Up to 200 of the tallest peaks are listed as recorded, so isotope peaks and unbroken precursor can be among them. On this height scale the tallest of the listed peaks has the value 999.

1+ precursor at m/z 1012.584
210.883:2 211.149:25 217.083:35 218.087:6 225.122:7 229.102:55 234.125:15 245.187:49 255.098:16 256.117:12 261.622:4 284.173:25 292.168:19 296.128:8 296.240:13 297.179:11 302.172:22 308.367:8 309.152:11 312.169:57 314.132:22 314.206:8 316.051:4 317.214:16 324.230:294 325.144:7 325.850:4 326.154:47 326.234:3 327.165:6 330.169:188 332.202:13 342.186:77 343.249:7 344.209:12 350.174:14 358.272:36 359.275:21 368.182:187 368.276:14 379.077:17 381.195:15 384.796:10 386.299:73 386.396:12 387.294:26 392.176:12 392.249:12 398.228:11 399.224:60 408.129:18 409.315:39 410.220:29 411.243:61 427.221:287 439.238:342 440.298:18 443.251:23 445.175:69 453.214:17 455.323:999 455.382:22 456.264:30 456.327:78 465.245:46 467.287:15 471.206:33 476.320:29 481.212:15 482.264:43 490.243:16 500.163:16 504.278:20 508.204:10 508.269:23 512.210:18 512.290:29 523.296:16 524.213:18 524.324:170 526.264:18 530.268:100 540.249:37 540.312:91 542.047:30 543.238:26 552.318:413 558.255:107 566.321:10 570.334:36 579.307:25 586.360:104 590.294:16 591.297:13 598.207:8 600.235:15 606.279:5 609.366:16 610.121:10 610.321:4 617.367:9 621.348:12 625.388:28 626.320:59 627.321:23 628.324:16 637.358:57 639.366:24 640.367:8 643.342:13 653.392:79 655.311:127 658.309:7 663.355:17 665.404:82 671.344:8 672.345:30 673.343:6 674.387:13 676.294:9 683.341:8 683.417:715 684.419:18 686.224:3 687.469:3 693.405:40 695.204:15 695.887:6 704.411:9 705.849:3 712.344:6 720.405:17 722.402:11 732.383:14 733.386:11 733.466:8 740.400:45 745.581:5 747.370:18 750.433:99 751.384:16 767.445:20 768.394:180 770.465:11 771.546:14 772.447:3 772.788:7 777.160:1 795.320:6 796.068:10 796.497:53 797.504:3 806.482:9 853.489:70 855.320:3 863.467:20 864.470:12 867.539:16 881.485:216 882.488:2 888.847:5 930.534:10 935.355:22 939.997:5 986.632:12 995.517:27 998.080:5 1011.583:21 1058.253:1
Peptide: SELPMPLLI 99%
Modified residues: none | Matched intensity: 63% | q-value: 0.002 | Protein's organism: Homo sapiens | Order taken from the database: S1-E2
Annotation: y4 = 455.323, y6 = 683.417, int PMPLL = 552.318, int LPMP = 439.238, int PLL = 324.230, b4 = 427.221, b8 = 881.485, b3 = 330.169, b7 = 768.394, b6 = 655.311, b5 = 558.255, y5 = 586.360, a5 = 530.268, y4 13C = 456.327, int LPM = 342.186, a8 = 853.489, a4 = 399.224, int PM = 229.102, y7 = 796.497, y2 = 245.187, int PMP = 326.154, a7 = 740.400, b5-H2O = 540.249, y3 = 358.272, b2 = 217.083, a6 = 627.321, a3 = 302.172, b8-H2O = 863.467, y6 13C = 684.419, a6 13C = 628.324, b8-H2O 13C = 864.470, b2 13C = 218.087, y7 13C = 797.504, b8 13C = 882.488

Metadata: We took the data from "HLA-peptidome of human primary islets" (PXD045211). The sample derives from Homo sapiens. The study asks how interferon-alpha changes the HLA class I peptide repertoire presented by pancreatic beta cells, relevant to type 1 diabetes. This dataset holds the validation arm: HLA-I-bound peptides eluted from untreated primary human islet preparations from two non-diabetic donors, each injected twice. Undigested sample; no protease applied. Acquired on timsTOF SCP.